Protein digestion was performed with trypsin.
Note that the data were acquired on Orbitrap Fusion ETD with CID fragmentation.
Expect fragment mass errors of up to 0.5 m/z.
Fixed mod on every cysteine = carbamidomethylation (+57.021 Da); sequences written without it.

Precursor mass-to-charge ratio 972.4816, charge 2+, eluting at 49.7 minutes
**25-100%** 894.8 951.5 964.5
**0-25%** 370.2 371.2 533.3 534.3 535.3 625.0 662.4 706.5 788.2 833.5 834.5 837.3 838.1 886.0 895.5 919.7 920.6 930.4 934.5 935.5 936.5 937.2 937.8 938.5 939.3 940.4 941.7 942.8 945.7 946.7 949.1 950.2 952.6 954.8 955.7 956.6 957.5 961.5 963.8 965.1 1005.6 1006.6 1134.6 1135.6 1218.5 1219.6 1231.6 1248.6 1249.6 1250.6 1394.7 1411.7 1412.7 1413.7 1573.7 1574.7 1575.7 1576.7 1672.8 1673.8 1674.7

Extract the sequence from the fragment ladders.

Since the precursor at m/z 972.4816 has charge 2+, its neutral mass is 1942.949 Da.

y series, read from the C-terminus, starting from water plus a proton (19.018):
y? 371.2: +352.2 = a gap that this step does not resolve
y? 534.3: +163.1 = Y
y? 662.4: +128.1 = K/Q
y? 833.5: +171.1 = a gap, perhaps G + N
y? 934.5: +101.0 = T
y? 1005.6: +71.1 = A
y? 1134.6: +129.0 = E
y? 1248.6: +114.0 = N
y? 1411.7: +163.1 = Y
y? 1574.7: +163.0 = Y
y? 1673.8: +99.1 = V
From: last y ion; to: whole peptide (MH+); difference: 270.2 = a gap, perhaps N + R

Reading from the N-terminal end, the b series starts at a proton (1.007):
b? 370.2: +369.2 = a gap that this step does not resolve
b? 533.3: +163.1 = Y
b? 939.3: +406.0 = a gap that this step does not resolve
b? 1573.7: +634.4 = a gap that this step does not resolve
b? 1672.8: +99.1 = V
Mass difference, last b ion to MH+ minus H2O: 253.1 = a gap, perhaps P + R

From these steps alone: [gap 270.2]VYYNEAT[gap 171.1](K/Q)YV[gap 253.1].

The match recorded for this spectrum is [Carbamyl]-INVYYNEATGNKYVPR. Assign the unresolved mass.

270.2 = [Carbamyl]-IN (calculated 270.133)
171.1 = GN (calculated 171.064)
253.1 = PR (calculated 253.154)
Its calculated mass is 1942.954 Da, and the precursor gives 1942.949.

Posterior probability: 0.90
Peak assignments:
370.2,b3
371.2,y3
533.3,b4
534.3,y4
535.3,y4 isotope
625.0,y11++
662.4,y5
706.5,y12++
788.2,y13++
833.5,y7
834.5,y7 isotope
894.8,y15++
934.5,y8
935.5,y8 isotope
939.3,b7
940.4,b7 isotope
1005.6,y9
1006.6,y9 isotope
1134.6,y10
1231.6,y11-NH3
1248.6,y11
1249.6,y11 isotope
1394.7,y12-NH3
1411.7,y12
1573.7,b13
1574.7,y13
1672.8,b14
1673.8,y14
1674.7,y14 isotope